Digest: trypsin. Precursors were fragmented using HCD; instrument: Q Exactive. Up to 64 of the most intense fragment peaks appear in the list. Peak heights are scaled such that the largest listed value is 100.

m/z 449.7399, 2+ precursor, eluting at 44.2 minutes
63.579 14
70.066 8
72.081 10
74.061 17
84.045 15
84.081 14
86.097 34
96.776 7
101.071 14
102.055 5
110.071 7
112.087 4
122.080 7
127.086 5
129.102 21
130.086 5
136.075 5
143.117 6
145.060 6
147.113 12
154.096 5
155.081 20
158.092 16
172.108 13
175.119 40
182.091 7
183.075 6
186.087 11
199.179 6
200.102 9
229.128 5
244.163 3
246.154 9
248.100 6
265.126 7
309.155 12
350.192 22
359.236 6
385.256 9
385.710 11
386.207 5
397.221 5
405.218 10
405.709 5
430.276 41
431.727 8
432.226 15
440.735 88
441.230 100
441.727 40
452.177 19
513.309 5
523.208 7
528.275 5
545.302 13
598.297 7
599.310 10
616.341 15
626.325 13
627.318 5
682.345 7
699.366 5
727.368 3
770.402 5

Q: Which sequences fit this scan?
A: QAADQLPR
Posterior probability: 0.98

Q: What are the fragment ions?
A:
70.066 immonium P
84.045 immonium Q-NH3
86.097 immonium L/I
101.071 a1
112.087 immonium R-NH3
158.092 y1-NH3
172.108 a2
175.119 y1
182.091 b2-H2O
183.075 b2-NH3
200.102 b2
350.192 y6(2+)
385.256 y3
385.710 y7(2+)
440.735 prec-H2O(2+)
441.230 prec-NH3(2+)
513.309 y4
682.345 y6-NH3
699.366 y6
770.402 y7

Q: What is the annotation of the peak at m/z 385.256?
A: Assignment for m/z 385.256: y3, i.e. the last 3 residues (LPR), charge 1+.

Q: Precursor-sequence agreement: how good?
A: Expected m/z 449.7407; deviation -1.8 ppm.